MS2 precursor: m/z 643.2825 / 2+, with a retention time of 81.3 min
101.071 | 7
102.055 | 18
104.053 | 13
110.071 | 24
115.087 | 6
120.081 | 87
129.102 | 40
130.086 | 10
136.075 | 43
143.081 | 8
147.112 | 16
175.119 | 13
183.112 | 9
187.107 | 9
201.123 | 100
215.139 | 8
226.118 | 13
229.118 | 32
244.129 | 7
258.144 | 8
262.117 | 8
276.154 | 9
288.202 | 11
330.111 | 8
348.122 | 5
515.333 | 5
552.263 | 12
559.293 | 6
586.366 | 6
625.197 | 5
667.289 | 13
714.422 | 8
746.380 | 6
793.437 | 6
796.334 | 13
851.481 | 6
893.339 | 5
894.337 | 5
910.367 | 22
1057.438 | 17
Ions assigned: 147.112 [y1], 276.154 [y2], 552.263 [y4], 667.289 [y5], 796.334 [y6], 910.367 [y7], 1057.438 [y8], 229.118 [b2], 129.102 [y1-H2O], 130.086 [y1-NH3], 258.144 [y2-H2O], 893.339 [y7-NH3], 201.123 [a2], 262.117 [internal-FN], 102.055 [Imm-E], 120.081 [Imm-F], 894.337 [y7-NH3 isotope]
Top hit: DLFNEDFEEK - firm, 99%
Modified residues: none | Chemical formula: C57H80N12O22 | Monoisotopic mass: 1284.5510 Da | Error: -0.4 ppm | Bonds covered: 7 of 9 | Neutral mass: 1284.550 Da | Order taken from the database: D1-L2, F7-E8

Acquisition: The sample was taken from Homo sapiens. Sample conditions: strain: K562; treatment: none (nuclear proteome); extract: nuclear extract, FASP digest; method: label-free, SAX fractionation; fraction: SAX pH 3. The protein sample was treated with trypsin for digestion. MS2 fragmentation method: HCD.